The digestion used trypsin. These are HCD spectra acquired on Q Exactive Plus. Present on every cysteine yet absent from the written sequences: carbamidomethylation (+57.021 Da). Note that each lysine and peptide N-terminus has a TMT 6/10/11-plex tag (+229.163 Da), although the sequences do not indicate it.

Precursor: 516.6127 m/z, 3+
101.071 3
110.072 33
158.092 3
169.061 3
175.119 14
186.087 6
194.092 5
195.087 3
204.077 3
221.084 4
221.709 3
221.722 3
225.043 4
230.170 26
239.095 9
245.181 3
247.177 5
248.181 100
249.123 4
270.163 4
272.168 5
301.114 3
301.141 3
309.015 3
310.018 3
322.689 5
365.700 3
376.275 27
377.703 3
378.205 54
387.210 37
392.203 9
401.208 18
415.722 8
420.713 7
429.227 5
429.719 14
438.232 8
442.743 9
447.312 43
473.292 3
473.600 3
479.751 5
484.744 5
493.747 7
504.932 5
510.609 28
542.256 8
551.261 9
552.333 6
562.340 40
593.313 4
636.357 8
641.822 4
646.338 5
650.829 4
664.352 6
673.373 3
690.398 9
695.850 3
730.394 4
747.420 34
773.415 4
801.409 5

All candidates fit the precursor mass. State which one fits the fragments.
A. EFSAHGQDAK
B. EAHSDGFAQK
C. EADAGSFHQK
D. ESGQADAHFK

Candidate A, EFSAHGQDAK.

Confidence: high, 99%
Fragment matches: Q immonium 101.07; H immonium 110.07; internal-GQ-CO 158.09; internal-GQ 186.09; internal-HG 195.09; cleaved tag 230.17; internal-GQD 301.11; y5-NH3++ 365.70; y1 376.28; b5-H2O++ 392.20; b5++ 401.21; b6-H2O++ 420.71; b6++ 429.72; y6++ 442.74; y2 447.31; b7-H2O++ 484.74; b7++ 493.75; p-H2O+++ 510.61; b8-H2O++ 542.26; b8++ 551.26; y3 562.34; b3 593.31; a4 636.36; b4-H2O 646.34; b4 664.35; y4-NH3 673.37; y4 690.40; y5-NH3 730.39; y5 747.42; a5 773.42; b5 801.41